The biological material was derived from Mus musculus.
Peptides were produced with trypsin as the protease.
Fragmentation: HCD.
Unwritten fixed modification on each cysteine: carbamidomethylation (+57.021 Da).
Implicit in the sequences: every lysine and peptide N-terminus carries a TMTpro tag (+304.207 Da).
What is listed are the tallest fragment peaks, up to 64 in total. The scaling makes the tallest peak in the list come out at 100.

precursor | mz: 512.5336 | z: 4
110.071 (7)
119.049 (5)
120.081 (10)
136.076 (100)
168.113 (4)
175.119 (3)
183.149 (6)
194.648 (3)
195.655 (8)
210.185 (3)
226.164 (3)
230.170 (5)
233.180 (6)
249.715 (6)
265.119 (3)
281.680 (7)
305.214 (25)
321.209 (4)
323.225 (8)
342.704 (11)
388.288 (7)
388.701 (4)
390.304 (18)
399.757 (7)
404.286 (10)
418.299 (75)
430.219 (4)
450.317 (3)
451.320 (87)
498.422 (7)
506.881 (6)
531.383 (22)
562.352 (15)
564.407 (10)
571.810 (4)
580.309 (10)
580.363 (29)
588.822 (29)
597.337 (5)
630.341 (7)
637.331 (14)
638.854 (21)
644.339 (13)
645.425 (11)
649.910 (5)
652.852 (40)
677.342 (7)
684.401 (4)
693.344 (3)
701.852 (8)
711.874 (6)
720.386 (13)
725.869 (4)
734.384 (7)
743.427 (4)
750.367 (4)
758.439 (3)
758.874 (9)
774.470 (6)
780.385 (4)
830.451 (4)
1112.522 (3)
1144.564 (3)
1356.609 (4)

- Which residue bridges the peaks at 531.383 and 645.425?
  Gap of 114.042 observed, consistent with residue mass 114.043 for asparagine (N).

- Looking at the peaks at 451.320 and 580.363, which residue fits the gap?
  For a gap of 129.043, the match is glutamate (E), with residue mass 129.043.

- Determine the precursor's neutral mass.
  Neutral mass = 4 × (m/z − 1.00728) = 2046.105 Da.

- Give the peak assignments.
  136.076,imm. Y
226.164,y1 2+
281.680,y2-H2O 2+
305.214,cleaved tag
390.304,a1
418.299,b1
451.320,y1
531.383,b2
562.352,y2-H2O
571.810,y6 2+
580.309,b7-NH3 2+
580.363,y2
588.822,b7 2+
637.331,y7 2+
644.339,b8-NH3 2+
645.425,b3
652.852,b8 2+
693.344,y8-NH3 2+
701.852,y8 2+
725.869,b9-NH3 2+
734.384,b9 2+
743.427,y3
750.367,y9-NH3 2+
758.874,y9 2+
774.470,b4

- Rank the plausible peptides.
  #1 ILNEMRDQYEK (confidence 99%)

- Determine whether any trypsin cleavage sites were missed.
  The number of missed sites is 1: after R6.

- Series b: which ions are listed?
  b1, b2, b3, b4, b7, b8 and b9.

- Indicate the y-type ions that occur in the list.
  y1, y2, y3, y6, y7, y8 and y9.

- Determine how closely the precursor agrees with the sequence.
  A theoretical m/z of 512.5339 puts the error at -0.6 ppm.